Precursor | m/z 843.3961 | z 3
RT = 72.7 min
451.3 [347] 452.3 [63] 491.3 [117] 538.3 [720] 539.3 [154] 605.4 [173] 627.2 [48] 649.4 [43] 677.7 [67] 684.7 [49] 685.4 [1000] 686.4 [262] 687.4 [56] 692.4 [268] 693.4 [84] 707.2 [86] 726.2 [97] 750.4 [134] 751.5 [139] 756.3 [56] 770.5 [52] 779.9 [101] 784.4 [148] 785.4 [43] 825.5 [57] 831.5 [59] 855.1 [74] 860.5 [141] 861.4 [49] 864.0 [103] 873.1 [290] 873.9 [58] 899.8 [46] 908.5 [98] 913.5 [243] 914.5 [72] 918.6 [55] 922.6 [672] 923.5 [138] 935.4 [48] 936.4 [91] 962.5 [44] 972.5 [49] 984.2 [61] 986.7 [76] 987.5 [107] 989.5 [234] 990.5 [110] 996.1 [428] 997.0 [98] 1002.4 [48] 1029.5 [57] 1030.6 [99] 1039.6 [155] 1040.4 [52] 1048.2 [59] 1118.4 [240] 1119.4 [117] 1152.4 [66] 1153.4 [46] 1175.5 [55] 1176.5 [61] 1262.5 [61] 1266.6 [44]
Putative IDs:
1) (tmtpro)-WNSPAEEGSSDC(triox)EVFSK(tmtpro), probability 85%
Modified residues: a TMTpro tag on the N-terminus, trioxidation on C12 and a TMTpro tag on K17
Chemical formula: C95[13C]14H164N22[15N]4O40S
Calculated monoisotopic mass: 2527.1670 Da
Precursor error: -0.2 ppm
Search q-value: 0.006
Organism: Homo sapiens
Labelled peaks:
y_1: 451.3
y_1 M+1: 452.3
b_1: 491.3
y_2: 538.3
y_2 M+1: 539.3
b_2: 605.4
y_3: 685.4
y_3 M+1: 686.4
b_3: 692.4
b_3 M+1: 693.4
y_11^2: 770.5
y_4: 784.4
y_4 M+1: 785.4
b_5: 860.5
b_13-H2O^2: 864.0
b_13^2: 873.1
y_5: 913.5
y_5 M+1: 914.5
b_14^2: 922.6
y_15^2: 962.5
b_6-NH3: 972.5
b_6: 989.5
b_6 M+1: 990.5
b_15^2: 996.1
b_16-H2O^2: 1030.6
b_16^2: 1039.6
b_7: 1118.4
b_7 M+1: 1119.4
b_8: 1175.5
b_9: 1262.5
y_8: 1266.6

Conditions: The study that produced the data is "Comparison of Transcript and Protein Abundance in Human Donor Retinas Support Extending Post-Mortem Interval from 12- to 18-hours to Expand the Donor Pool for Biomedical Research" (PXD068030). The biological source of the sample is Homo sapiens. Sample details: material: retina (macular punch inferior to fovea); mixed in multiplex: post-mortem interval 12 h and 18 h, 7 donors; fraction: high pH fraction 22% acetonitrile. The protease here was trypsin. The instrument was Orbitrap Eclipse, and the fragmentation method was CID. Fragment m/z values are accurate only to about 0.5.